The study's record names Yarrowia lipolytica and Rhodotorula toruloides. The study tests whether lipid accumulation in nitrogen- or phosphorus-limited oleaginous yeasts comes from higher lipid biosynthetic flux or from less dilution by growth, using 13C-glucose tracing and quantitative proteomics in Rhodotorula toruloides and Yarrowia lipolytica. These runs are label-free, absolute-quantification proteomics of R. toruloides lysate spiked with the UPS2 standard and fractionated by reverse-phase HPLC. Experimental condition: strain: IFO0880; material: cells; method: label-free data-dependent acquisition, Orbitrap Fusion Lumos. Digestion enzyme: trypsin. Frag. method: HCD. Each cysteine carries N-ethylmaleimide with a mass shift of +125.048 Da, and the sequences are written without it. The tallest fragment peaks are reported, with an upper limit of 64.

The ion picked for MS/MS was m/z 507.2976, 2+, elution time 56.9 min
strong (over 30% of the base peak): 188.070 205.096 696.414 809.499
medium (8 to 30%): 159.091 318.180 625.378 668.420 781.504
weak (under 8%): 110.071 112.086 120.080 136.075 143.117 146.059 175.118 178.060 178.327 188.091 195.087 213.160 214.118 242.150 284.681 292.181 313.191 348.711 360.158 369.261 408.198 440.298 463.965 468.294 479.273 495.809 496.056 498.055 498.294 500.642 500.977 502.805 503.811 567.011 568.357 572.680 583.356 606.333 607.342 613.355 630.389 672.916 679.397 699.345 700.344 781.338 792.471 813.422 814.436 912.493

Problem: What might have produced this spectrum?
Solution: RIVAQGALW
Confidence: 0.99
Lower-ranked matches: none found

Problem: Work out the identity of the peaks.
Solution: imm. R-17 at 112.086; imm. W at 159.091; y1 at 205.096; internal-IV at 213.160; internal-GAL at 242.150; b5^2+ at 284.681; b6^2+ at 313.191; y2 at 318.180; b7^2+ at 348.711; b3 at 369.261; b4 at 440.298; precursor-18^2+ at 498.294; b5 at 568.357; b6 at 625.378; a7 at 668.420; b7 at 696.414; a8 at 781.504; b8-17 at 792.471; b8 at 809.499